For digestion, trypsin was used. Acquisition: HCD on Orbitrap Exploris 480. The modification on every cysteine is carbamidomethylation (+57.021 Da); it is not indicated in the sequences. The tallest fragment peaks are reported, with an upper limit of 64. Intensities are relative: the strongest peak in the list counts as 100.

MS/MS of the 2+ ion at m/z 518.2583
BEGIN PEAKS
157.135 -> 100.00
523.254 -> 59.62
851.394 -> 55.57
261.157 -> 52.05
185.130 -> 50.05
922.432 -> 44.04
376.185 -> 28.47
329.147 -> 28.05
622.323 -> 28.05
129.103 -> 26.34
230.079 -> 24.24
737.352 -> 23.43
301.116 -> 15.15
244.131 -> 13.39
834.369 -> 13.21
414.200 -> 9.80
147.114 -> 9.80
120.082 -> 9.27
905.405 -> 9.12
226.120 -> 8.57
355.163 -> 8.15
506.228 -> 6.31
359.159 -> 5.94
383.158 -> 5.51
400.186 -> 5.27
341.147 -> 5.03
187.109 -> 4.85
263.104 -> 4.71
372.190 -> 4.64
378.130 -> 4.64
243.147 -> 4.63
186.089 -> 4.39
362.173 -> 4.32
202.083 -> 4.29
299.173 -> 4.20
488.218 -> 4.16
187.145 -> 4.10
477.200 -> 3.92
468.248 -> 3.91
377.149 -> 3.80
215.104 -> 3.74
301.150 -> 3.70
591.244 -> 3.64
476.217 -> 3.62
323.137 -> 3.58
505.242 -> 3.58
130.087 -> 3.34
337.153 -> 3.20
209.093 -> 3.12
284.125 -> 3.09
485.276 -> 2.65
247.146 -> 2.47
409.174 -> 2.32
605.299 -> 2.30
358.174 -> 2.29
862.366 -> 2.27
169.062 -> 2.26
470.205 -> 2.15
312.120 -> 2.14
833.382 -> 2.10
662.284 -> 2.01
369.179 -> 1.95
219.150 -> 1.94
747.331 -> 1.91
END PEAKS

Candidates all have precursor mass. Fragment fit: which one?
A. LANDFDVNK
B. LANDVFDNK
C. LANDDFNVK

B fits best.

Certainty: 0.99
Peak labels: 157.14 a2, 523.25 y4, 851.39 y7, 261.16 y2, 185.13 b2, 922.43 y8, 376.19 y3, 329.15 int(NDV), 622.32 y5, 129.10 y1-H2O, 230.08 int(ND), 737.35 y6, 301.12 int(AND), 244.13 y2-NH3, 834.37 y7-NH3, 414.20 b4, 147.11 y1, 120.08 imm(F), 905.41 y8-NH3, 506.23 y4-NH3, 359.16 y3-NH3, 400.19 int(ANDV), 187.11 int(DV-CO), 263.10 int(FD), 243.15 y2-H2O, 186.09 int(AN), 362.17 int(DVF), 202.08 int(ND-CO), 299.17 b3, 477.20 int(DVFD), 377.15 int(FDN), 215.10 int(DV), 476.22 int(NDVF), 505.24 y4-H2O, 130.09 y1-NH3, 247.15 int(VF), 605.30 y5-NH3, 358.17 y3-H2O, 833.38 y7-H2O, 369.18 y6^2, 219.15 int(VF-CO)